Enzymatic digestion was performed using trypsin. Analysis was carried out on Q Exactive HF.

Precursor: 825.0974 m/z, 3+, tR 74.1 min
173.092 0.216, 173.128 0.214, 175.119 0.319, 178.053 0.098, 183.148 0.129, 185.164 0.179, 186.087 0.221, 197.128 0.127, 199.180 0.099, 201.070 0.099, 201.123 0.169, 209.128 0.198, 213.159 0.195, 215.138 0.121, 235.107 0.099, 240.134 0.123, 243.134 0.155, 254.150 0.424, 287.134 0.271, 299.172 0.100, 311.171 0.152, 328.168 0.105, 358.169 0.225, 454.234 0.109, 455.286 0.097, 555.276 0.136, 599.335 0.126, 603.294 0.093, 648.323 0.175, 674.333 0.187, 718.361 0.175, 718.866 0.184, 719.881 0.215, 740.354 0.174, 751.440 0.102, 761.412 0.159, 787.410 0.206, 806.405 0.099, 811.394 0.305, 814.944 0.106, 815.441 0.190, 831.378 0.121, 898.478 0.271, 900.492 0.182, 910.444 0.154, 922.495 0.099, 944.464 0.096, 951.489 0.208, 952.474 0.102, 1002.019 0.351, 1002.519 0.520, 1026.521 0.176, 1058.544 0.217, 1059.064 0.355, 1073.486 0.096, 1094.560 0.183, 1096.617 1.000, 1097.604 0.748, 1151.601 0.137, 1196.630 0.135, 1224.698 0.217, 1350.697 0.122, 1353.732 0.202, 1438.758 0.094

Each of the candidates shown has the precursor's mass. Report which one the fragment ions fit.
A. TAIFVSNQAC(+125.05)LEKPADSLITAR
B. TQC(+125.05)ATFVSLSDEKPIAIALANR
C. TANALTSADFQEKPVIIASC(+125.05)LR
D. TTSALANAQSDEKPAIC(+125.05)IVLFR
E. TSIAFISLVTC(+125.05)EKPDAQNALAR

C fits best.

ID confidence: very high
Ion assignments:
ion	m/z
y1	175.119
y4	603.294
y5	674.333
y6	787.410
y7	900.492
y9	1096.617
y10	1224.698
y11	1353.732
y13++	814.944
y16++	951.489
y17++	1002.019
y18++	1058.544
b2	173.092
b3	287.134
b4	358.169
b5-NH3	454.234
b6-NH3	555.276
int. NAL	299.172
y13++ isotope	815.441
y17++ isotope	1002.519